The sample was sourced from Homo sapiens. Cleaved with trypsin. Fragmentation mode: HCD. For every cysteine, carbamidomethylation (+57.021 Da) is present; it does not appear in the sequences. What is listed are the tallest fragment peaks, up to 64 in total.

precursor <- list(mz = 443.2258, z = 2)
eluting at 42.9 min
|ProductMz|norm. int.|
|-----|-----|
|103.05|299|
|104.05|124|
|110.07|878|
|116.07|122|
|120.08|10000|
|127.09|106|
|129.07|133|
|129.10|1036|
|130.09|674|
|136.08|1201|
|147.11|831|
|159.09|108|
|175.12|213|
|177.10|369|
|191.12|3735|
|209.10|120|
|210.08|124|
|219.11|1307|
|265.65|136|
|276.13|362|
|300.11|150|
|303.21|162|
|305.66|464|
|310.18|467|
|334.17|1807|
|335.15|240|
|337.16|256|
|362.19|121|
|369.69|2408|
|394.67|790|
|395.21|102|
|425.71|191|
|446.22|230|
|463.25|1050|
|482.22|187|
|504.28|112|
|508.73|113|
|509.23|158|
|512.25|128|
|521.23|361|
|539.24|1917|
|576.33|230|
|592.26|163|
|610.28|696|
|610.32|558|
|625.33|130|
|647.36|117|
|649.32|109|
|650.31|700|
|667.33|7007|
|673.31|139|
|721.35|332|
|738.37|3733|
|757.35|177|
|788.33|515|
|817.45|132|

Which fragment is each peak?
y1+ +K (147.11); y2+ +R (303.21); y3+ +C (463.25); y4+ +F (610.32); y4++ (305.66); y5+ +G (667.33); y5++ (334.17); y6+ +A (738.37); y6++ (369.69); b2+ +FA (219.11); b3+ +G (276.13); y1-H2O+ (129.10); y1-NH3+ (130.09); y3-NH3+ (446.22); y5-NH3+ (650.31); y6-NH3+ (721.35); a2+ (191.12); int. AG (129.07); int. GFCR (521.23); imm. F (120.08)

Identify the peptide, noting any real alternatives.
FAGFCRK, 99%

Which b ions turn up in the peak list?
b2 and b3.

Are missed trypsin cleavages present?
No cut occurred after R6, so the count is 1.

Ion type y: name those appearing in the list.
y1, y2, y3, y4, y5 and y6.

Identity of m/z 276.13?
The peak at m/z 276.13 comes from b3+, that is, the first 3 residues (FAG), charge 1+.